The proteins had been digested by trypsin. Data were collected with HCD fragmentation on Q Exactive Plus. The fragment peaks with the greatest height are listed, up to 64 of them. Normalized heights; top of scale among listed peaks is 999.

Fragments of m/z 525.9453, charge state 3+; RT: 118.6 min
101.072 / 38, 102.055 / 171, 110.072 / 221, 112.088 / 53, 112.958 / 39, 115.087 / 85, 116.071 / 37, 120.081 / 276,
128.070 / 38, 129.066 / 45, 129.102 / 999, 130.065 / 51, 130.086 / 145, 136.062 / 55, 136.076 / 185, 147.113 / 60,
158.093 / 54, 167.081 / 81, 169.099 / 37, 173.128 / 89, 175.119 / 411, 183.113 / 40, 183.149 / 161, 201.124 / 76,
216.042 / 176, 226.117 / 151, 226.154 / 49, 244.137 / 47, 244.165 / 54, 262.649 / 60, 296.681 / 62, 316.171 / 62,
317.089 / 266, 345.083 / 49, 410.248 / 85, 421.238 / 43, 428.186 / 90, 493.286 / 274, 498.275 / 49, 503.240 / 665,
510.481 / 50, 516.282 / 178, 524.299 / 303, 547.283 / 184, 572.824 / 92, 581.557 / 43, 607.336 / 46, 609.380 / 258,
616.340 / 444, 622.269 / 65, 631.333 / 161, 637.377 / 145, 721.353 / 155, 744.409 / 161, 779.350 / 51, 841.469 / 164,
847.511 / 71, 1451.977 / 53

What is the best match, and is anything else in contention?
1) RIGT[Phospho]NLPLKPC[Carbamidomethyl]AR, 99%

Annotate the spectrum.
| m/z | ion |
|---|---|
| 175.119 | y(1) |
| 503.240 | y(4) |
| 631.333 | y(5) |
| 316.171 | y(5)++ |
| 841.469 | y(7) |
| 421.238 | y(7)++ |
| 622.269 | b(5) |
| 158.093 | y(1)-NH3 |
| 410.248 | b(4)-H3PO4 |
| 262.649 | b(5)-H3PO4++ |
| 637.377 | b(6)-H3PO4 |
| 847.511 | b(8)-H3PO4 |
| 493.286 | prec-H3PO4+++ |
| 112.088 | Imm-R-NH3 |

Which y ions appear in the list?
y1, y4, y5 and y7.